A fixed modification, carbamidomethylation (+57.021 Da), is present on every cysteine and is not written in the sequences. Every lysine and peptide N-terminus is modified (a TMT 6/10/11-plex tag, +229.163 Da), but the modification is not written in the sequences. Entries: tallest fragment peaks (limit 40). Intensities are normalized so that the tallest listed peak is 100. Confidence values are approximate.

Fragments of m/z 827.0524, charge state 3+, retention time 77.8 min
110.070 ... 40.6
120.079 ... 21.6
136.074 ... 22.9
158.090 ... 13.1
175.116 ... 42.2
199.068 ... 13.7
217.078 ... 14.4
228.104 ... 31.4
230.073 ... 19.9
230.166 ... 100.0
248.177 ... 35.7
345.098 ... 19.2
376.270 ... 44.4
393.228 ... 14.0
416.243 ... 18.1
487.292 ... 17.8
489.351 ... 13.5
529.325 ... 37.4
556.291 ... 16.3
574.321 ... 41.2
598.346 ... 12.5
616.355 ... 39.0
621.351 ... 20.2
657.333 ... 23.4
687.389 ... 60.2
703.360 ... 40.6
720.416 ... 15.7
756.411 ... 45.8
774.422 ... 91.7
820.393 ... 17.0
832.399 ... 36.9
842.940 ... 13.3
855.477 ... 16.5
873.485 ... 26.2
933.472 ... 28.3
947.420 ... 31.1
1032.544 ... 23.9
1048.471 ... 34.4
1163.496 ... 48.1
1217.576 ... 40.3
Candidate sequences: {"WLSASVNDDVDTDEESAQLR": "secure"}
PTMs: only the fixed ones
Theoretical neutral mass: 2478.1713 Da
Error: -14.5 ppm
Matched intensity: 69%
Bonds covered: 15 of 19
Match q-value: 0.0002
Source protein: DNA helicase B (Helb, Q6NVF4)
Protein positions: 981-1000
Peak annotations:
y(1): 175.116
y(4): 487.292
y(5): 574.321
y(6): 703.360
y(7): 832.399
y(8): 947.420
y(9): 1048.471
y(10): 1163.496
b(1): 416.243
b(2): 529.325
b(3): 616.355
b(4): 687.389
b(5): 774.422
b(6): 873.485
b(9): 1217.576
y(1)-NH3: 158.090
b(3)-H2O: 598.346
b(5)-H2O: 756.411
b(6)-H2O: 855.477
int DT-H2O: 199.068
int DT: 217.078
int ND: 230.073
int NDD: 345.098
cleaved tag: 230.166

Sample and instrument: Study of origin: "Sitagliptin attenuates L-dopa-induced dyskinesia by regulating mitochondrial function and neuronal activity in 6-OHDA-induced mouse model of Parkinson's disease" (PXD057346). In terms of species, the sample is from Mus musculus. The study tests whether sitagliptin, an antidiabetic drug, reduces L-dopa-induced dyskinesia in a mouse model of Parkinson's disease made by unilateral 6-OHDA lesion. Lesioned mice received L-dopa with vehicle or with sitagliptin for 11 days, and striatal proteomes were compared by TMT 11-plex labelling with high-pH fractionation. Recorded for this sample: run type: fraction series; material: striatum; mixed conditions: vehicle + L-dopa and sitagliptin + L-dopa; fraction: fraction 03. The protease here was trypsin. Instrument: Orbitrap Exploris 240 (fragmentation by HCD).